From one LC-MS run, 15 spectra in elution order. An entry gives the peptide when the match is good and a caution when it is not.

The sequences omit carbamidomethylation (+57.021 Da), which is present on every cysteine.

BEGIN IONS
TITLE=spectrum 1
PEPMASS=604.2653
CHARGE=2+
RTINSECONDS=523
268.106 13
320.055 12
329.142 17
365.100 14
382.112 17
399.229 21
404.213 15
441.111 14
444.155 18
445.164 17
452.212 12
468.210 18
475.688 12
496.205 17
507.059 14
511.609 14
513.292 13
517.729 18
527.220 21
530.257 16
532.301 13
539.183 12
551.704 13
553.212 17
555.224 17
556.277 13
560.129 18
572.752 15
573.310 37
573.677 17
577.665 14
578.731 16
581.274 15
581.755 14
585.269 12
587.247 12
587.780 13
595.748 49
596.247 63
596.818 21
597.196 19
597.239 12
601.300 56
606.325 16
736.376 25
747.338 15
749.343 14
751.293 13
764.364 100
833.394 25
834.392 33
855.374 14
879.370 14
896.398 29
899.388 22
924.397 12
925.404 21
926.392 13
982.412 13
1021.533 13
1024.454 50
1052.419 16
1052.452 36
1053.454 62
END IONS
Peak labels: 399.229 b3 +RLE, 764.364 b6 +MAY, 924.397 b7 +C, 1052.452 b8 +Q, 747.338 b6-NH3, 517.729 b8-H2O++, 736.376 a6, 595.748 precursor-NH3++, 596.247 precursor-NH3++ isotope
Peptide: RLEMAYCQH, probable, 85%
PTMs: only the fixed ones | Observed mass: 1206.516 Da | Residues whose order the peaks leave open: R1-E3, M4-Y6

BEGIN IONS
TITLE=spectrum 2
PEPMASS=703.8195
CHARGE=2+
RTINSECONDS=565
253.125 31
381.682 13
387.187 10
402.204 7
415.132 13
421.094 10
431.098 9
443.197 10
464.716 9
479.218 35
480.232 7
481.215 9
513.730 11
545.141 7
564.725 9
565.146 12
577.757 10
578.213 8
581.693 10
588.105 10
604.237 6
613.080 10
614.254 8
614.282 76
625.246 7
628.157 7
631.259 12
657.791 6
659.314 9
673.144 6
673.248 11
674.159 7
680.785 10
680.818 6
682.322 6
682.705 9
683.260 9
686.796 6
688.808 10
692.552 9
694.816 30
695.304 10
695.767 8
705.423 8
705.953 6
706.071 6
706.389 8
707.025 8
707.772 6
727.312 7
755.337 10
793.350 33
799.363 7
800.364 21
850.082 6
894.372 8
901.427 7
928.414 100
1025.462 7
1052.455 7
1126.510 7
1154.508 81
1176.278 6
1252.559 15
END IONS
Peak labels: 253.125 y2 +PH, 479.218 y4 +PE, 793.350 y6 +WQ, 402.204 b4, 614.282 b6 +PD, 800.364 b7 +W, 928.414 b8 +Q, 464.716 b8++, 1025.462 b9 +P, 1154.508 b10 +E, 577.757 b10++, 1126.510 a10, 694.816 precursor-H2O++, 695.304 precursor-NH3++
Peptide: SASRPDWQPEPH, confident, 99%
PTMs: none | Observed mass: 1405.624 Da | Residues whose order the peaks leave open: S1-R4, P5-D6, P11-H12

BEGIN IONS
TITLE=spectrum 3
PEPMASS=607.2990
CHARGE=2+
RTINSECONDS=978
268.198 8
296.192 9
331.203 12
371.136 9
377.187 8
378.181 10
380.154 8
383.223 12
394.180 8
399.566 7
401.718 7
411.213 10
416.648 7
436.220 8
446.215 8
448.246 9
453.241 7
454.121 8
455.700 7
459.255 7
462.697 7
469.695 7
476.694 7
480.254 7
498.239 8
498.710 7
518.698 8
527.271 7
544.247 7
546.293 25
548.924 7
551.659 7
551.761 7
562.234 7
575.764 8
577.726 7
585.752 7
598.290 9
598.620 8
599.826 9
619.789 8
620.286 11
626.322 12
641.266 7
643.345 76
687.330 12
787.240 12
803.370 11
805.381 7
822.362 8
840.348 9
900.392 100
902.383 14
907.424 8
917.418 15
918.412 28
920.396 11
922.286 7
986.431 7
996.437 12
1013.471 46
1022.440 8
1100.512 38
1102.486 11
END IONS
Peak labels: 331.203 y3 +GVR, 459.255 y4 +Q, 546.293 y5 +S, 643.345 y6 +P, 803.370 y7 +C, 900.392 y8 +N[-17.0265], 1013.471 y9 +I, 1100.512 y10 +S, 411.213 b4, 626.322 y6-NH3, 996.437 y9-NH3, 498.239 y9-H2O++, 296.192 b3-H2O, 1022.440 b10-NH3, 383.223 a4, 598.290 precursor-H2O++, 371.136 internal-IN[-17.0265]C
Peptide: LSIN[-17.0265]CPSQGVR, likely, 75%
Observed mass: 1212.583 Da

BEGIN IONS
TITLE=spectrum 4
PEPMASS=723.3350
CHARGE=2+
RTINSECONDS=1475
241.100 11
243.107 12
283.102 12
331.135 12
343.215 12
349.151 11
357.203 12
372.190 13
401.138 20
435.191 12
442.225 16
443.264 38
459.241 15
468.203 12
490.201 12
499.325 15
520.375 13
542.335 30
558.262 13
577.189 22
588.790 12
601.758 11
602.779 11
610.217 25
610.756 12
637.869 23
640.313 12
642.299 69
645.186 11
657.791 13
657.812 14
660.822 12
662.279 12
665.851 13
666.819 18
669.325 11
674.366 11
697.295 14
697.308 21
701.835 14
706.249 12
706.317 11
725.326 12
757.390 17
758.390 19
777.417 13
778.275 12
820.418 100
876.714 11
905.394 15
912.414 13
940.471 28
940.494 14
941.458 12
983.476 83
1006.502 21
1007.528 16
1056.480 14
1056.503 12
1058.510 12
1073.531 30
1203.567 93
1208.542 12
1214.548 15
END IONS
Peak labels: 443.264 y3 +K[+43.0058]PR, 542.335 y4 +V, 820.418 y6 +DY, 983.476 y7 +Y, 1203.567 y9 +GY, 243.107 b2 +NQ, 657.812 y10-NH3++, 283.102 b3-NH3
Peptide: NQGYYDYVK[+43.0058]PR, possible, 40%
Observed mass: 1444.655 Da

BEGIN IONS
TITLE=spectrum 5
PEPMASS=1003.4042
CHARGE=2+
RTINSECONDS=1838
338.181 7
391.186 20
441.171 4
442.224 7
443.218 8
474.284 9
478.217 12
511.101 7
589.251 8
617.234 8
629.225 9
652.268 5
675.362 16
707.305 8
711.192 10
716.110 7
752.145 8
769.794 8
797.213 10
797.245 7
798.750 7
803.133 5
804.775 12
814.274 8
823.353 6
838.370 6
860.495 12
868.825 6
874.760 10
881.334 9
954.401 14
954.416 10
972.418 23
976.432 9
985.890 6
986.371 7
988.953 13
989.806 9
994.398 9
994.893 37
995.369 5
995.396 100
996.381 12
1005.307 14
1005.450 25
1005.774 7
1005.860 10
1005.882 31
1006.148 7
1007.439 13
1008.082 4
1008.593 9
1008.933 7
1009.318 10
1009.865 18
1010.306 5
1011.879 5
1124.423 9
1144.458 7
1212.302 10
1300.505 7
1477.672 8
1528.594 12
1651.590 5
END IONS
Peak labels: 478.217 y4, 443.218 b4, 1300.505 b10, 1528.594 b12 +NN, 986.371 y8-NH3, 881.334 y14-NH3++, 338.181 b3-H2O, 589.251 b5-NH3, 994.398 precursor-H2O++, 994.893 precursor-NH3++
Peptide: QVQSYMEHHCNNSTDR, unlikely, 25%
Observed mass: 2004.794 Da

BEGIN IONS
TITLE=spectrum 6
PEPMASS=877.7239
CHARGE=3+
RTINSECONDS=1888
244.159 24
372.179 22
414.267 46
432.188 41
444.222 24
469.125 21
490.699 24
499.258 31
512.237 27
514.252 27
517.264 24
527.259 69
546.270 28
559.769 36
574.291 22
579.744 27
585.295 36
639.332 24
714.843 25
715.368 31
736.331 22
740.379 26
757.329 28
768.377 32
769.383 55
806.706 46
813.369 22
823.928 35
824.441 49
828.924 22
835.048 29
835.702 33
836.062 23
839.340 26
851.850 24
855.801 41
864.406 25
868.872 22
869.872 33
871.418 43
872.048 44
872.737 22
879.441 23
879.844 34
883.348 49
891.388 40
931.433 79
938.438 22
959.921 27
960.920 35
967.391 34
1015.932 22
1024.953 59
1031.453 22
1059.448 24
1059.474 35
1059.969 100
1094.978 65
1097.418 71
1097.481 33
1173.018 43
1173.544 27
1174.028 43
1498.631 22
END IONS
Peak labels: 414.267 y4, 574.291 y5 +C, 768.377 y7 +GH, 931.433 y8 +Y, 891.388 y15++, 959.921 y16++ +H, 1059.474 y18++ +AQ, 1094.978 y19++ +A, 1173.018 y21++ +GV, 835.048 y23+++ +SA, 514.252 b7, 585.295 b8 +A, 960.920 b19++, 872.048 precursor-NH3+++
Peptide: GASAGVAAQHSQCFAAWYGHCPGLK, probable, 90%
PTMs: only the fixed ones | Observed mass: 2630.150 Da | Residues whose order the peaks leave open: G1-A2, S3-A4, G5-V6, S11-W17, P22-K25

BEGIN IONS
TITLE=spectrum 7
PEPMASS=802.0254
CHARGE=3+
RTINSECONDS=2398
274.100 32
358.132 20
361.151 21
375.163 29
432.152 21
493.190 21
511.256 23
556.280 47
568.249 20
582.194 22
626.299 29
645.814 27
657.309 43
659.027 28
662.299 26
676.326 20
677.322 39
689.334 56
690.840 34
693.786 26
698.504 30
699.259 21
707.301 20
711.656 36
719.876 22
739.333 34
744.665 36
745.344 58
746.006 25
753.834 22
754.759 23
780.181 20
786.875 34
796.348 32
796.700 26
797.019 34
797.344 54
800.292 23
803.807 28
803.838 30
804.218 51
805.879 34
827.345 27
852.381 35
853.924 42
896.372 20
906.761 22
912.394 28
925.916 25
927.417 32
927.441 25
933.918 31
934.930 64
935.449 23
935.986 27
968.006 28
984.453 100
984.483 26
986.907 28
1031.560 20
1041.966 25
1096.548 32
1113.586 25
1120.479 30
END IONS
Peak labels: 676.326 y5, 927.441 y7 +HN, 556.280 y9++ +AL, 689.334 y11++ +HE, 853.924 y14++ +VVM, 933.918 y15++ +C, 984.453 y16++ +T, 274.100 b3 +GDT, 896.372 b8, 739.333 b13++, 1120.479 b19-H2O++, 796.348 precursor-NH3+++, 361.151 internal-TCV
Peptide: GDTYTCVVMHEALHNHYTQK, likely, 65%
Observed mass: 2403.054 Da

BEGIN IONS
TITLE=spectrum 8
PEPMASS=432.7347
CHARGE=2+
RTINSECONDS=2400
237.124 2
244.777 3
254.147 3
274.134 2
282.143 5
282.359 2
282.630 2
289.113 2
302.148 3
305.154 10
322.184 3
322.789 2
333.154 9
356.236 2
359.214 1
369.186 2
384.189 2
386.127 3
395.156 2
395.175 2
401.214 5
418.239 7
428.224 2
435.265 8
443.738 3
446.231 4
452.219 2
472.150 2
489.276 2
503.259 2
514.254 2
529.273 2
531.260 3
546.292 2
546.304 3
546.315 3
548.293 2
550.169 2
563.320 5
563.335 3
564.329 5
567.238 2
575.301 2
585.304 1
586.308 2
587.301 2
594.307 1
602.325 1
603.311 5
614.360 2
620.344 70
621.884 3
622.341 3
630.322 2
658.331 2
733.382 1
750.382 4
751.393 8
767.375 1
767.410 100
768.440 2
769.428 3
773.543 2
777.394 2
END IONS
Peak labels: 322.184 y2 +FR, 435.265 y3 +I, 563.335 y4 +Q, 620.344 y5 +G, 767.410 y6 +F, 302.148 b3 +PFG, 305.154 y2-NH3, 418.239 y3-NH3, 546.304 y4-NH3, 603.311 y5-NH3, 750.382 y6-NH3, 333.154 internal-FGQ, 446.231 internal-FGQI
Peptide: PFGQIFR, possible, 50%; or PFGQLFR, possible, 50%
Observed mass: 863.455 Da

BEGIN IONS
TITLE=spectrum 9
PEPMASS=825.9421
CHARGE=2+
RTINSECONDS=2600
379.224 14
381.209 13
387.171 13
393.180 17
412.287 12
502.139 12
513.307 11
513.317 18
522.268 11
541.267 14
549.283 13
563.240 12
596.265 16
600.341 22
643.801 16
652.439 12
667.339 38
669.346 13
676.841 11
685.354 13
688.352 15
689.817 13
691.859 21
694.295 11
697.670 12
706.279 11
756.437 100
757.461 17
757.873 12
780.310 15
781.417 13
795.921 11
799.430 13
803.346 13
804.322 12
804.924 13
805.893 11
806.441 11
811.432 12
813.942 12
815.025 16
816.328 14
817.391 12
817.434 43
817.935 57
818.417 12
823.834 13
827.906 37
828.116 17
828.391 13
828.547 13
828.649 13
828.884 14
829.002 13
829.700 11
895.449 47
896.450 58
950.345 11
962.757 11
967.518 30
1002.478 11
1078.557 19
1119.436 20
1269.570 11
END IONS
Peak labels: 513.317 y4, 756.437 y6 +SR, 685.354 y11++, 667.339 b6, 895.449 b8 +LD, 967.518 y8-NH3, 676.841 y11-NH3++, 817.434 precursor-NH3++, 817.935 precursor-NH3++ isotope
Peptide: PALQQELDSRPQLR, possible, 50%
Observed mass: 1649.870 Da

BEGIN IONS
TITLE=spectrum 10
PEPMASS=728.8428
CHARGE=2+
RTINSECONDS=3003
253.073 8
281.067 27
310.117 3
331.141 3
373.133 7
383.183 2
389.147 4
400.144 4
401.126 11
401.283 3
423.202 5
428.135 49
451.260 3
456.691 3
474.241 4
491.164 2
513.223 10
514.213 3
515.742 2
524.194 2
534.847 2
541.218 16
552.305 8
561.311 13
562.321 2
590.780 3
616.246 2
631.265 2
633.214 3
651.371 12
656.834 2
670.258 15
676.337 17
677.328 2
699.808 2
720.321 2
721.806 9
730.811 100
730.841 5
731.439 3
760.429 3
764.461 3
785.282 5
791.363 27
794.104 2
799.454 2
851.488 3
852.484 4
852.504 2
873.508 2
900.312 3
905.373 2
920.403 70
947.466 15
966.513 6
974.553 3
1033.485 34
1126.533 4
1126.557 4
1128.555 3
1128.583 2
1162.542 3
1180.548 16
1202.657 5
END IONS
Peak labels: 451.260 y3 +IYR, 552.305 y4 +T, 651.371 y5 +V, 764.461 y6 +I, 851.488 y7 +S, 966.513 y8 +D, 1126.557 y9 +C, 331.141 b3 +CGL, 491.164 b4 +C, 905.373 b8, 720.321 precursor-NH3++
Peptide: CGLCDSIVTIYR, probable, 90%
PTMs: only the fixed ones | Observed mass: 1455.671 Da | Residues whose order the peaks leave open: C1-L3, I10-R12

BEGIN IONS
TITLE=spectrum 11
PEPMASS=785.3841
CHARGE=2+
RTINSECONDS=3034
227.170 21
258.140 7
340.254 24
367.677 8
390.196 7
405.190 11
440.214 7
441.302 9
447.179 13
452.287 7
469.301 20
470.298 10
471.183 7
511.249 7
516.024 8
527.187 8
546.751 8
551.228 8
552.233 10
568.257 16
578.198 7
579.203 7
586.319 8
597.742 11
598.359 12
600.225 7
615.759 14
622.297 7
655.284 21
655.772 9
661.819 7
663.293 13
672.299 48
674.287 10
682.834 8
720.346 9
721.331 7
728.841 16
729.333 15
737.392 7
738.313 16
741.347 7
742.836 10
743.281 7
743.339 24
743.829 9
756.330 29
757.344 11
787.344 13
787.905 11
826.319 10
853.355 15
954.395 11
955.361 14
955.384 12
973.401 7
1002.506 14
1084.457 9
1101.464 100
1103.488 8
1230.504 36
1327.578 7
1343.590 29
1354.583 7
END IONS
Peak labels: 405.190 y3 +EEK, 568.257 y4 +Y, 655.284 y5 +S, 756.330 y6 +T, 853.355 y7 +D[-18.0106], 954.395 y8 +T, 1101.464 y9 +F, 1230.504 y10 +E, 615.759 y10++, 1343.590 y11 +L, 672.299 y11++, 728.841 y12++ +L, 227.170 b2 +LL, 340.254 b3 +L, 469.301 b4 +E, 1002.506 b9, 258.140 y2-H2O, 551.228 y4-NH3, 738.313 y6-H2O, 663.293 y11-H2O++, 598.359 b5-H2O, 441.302 a4, 390.196 internal-LEF
Peptide: LLLEFTD[-18.0106]TSYEEK, possible, 50%; or LLLEFTDT[-18.0106]SYEEK, unlikely, 30%; or LLLEFT[-18.0106]DTSYEEK, unlikely, 5%
Observed mass: 1568.754 Da

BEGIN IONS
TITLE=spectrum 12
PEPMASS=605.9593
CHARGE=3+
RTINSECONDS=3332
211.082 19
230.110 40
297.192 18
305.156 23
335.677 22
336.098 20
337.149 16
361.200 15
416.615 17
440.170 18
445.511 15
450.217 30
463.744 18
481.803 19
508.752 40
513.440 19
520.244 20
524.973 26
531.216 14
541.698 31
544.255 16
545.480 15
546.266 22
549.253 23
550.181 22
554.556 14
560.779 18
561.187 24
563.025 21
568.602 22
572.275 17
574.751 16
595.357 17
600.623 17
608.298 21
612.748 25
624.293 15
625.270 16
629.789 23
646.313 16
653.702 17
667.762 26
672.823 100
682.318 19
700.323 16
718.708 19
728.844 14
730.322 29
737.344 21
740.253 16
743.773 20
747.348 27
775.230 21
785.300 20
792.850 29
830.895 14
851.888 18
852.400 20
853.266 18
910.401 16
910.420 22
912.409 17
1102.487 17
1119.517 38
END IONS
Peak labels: no assignments
Peptide: unidentified
Observed mass: 1814.856 Da

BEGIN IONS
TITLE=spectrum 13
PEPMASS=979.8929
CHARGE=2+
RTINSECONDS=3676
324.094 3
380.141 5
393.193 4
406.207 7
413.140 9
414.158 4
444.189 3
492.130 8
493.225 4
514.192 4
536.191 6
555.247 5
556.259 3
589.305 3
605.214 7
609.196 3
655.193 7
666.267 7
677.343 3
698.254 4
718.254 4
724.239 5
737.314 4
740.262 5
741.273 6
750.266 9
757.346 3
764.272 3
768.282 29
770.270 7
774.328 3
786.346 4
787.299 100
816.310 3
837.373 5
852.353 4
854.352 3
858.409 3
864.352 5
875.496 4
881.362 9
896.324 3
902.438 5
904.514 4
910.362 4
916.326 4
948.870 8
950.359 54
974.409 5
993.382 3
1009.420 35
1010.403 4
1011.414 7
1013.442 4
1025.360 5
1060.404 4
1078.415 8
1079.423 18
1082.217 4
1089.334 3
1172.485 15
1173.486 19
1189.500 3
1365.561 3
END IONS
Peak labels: 413.140 y3 +CSF, 787.299 y6 +PNY, 950.359 y7 +Y, 1078.415 y8 +Q, 605.214 b5, 768.282 b6 +Y, 881.362 b7 +I, 1009.420 b8 +Q, 1172.485 b9 +Y, 770.270 y6-NH3, 1060.404 y8-H2O, 1173.486 y9-H2O, 750.266 b6-H2O, 1365.561 b11-H2O, 380.141 internal-TDY, 493.225 internal-TDYI
Peptide: ICDTDYIQYPNYCSF, probable, 90%
PTMs: only the fixed ones | Observed mass: 1957.771 Da | Residues whose order the peaks leave open: I1-D5, P10-Y12, C13-F15

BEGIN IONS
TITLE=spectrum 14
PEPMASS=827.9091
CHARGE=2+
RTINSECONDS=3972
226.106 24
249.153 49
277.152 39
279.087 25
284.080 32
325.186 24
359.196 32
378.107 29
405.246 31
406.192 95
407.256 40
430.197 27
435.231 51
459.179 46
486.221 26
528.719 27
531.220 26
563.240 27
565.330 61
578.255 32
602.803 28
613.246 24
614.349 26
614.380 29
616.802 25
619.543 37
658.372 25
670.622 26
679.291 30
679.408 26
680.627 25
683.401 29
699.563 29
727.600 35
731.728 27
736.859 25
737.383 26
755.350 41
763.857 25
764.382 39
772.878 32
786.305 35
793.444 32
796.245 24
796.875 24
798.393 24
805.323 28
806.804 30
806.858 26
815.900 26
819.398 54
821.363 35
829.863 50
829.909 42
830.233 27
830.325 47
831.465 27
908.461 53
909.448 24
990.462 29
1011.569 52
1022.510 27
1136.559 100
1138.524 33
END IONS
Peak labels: 407.256 y3 +FLK, 565.330 y5 +AS, 793.444 y7 +DI, 908.461 y8 +N[+0.9840], 1022.510 y9 +N, 1136.559 y10 +N, 277.152 b2 +YL, 406.192 b3 +E, 616.802 y11-NH3++, 737.383 y13-H2O++, 249.153 a2, 819.398 precursor-NH3++
Peptide: YLELNNN[+0.9840]DIASFLK, probable, 95%
PTMs: deamidation on N7 | Observed mass: 1653.804 Da | Residues whose order the peaks leave open: Y1-L2, D8-I9, A10-S11, F12-K14

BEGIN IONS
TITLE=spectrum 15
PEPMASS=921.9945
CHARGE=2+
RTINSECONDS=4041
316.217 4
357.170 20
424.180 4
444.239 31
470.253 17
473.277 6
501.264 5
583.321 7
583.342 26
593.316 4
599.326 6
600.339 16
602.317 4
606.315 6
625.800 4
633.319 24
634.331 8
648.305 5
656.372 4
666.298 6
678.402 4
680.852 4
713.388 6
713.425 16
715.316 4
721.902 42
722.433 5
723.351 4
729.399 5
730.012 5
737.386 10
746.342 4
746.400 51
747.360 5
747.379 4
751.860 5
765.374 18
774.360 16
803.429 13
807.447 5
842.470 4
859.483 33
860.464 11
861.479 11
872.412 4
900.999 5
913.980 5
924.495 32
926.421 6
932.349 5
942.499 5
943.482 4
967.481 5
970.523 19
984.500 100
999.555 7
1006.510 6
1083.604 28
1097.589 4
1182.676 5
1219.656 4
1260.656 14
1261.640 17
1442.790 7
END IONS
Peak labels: 774.360 y6, 444.239 y7++ +L, 984.500 y8 +P, 1097.589 y9 +I, 1260.656 y10 +Y, 357.170 b3 +LDQ, 470.253 b4 +L, 583.342 b5 +I, 746.400 b6 +Y, 859.483 b7 +I, 967.481 y8-NH3, 842.470 b7-NH3
Peptide: LDQLIYIPLPDEK[+43.0058]SR, possible, 40%
Observed mass: 1841.974 Da

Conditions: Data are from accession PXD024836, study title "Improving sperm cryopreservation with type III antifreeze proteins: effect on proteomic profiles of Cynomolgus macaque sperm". Recorded for this sample: organism: Macaca fascicularis; material: sperm. Proteins were subjected to digestion with trypsin. MS/MS acquired on timsTOF Pro.